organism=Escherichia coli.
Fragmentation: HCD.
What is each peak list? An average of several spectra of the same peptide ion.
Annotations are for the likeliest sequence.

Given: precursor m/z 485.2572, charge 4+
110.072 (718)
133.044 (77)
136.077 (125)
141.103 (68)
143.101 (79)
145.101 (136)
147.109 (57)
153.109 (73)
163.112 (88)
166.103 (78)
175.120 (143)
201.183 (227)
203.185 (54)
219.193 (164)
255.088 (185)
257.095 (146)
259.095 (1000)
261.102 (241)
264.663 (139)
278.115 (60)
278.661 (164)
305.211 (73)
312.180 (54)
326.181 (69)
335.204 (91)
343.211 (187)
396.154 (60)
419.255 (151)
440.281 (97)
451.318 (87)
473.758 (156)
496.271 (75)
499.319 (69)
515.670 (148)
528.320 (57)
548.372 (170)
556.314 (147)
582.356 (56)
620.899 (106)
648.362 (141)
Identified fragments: 175.120: y1 | 343.211: y3 | 648.362: y6 | 419.255: b2 | 556.314: b3 | 278.661: b3^2 | 335.204: b4^2 | 473.758: b6^2 | 326.181: y3-NH3 | 528.320: a3 | 110.072: Imm-H | 133.044: Imm-C(cam) | 136.077: Imm-Y | 305.211: whole tag
Suggested sequence: (+304.21)-GGHIYNIC(+57.02)APAHPAR [99%]
Modifications: an iTRAQ 8-plex tag on the N-terminus and carbamidomethylation on C8; Molecular formula: C78[13C]7H132N27[15N]O22S; Monoisotopic mass: 1936.9997 Da; Intensity explained: 38%; Bond coverage: 7 of 14; Protein: Protein YeeZ (yeeZ, P0AD12); Species: Escherichia coli; Order not fixed by the main ion series: G1-G2, Y5-N6, I7-A9, P10-H12, P13-A14